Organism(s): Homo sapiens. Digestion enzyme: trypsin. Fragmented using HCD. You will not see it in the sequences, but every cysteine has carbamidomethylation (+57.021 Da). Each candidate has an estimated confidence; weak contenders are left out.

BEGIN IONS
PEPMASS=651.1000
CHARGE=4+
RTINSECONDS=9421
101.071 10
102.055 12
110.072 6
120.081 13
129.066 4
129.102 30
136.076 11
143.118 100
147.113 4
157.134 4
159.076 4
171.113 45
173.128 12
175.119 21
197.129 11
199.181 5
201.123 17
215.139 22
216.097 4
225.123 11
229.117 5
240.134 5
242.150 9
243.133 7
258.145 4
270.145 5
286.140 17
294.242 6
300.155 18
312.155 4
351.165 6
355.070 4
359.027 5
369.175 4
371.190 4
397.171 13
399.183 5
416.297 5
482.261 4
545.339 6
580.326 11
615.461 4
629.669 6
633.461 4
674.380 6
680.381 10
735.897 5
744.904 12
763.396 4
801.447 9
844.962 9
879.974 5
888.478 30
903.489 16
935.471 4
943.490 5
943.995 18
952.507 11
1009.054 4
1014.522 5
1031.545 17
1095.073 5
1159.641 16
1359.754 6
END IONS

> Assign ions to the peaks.
101.071 imm(Q); 102.055 imm(E); 143.118 a2; 171.113 b2; 173.128 int SI-CO; 175.119 y1; 201.123 int SI; 215.139 int IE-CO; 216.097 int QS; 225.123 int IE-H2O; 229.117 int DI; 242.150 int IQ; 243.133 int IE; 286.140 int LGD; 300.155 b3; 416.297 y3; 545.339 y4; 580.326 y9++; 674.380 y5; 680.381 y11++; 735.897 y12-H2O++; 744.904 y12++; 801.447 y13++; 844.962 y14++; 888.478 y15++; 903.489 y7; 943.995 y16-NH3++; 952.507 y16++; 1009.054 y17++; 1014.522 y8-NH3; 1031.545 y8; 1095.073 y19++; 1159.641 y9; 1359.754 y11

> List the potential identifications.
  GIELGDIQSSIESIKQTQEEIKR - 99%

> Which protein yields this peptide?
Oxysterol-binding protein-related protein 8 (OSBPL8, Q9BZF1), residues 824 to 846.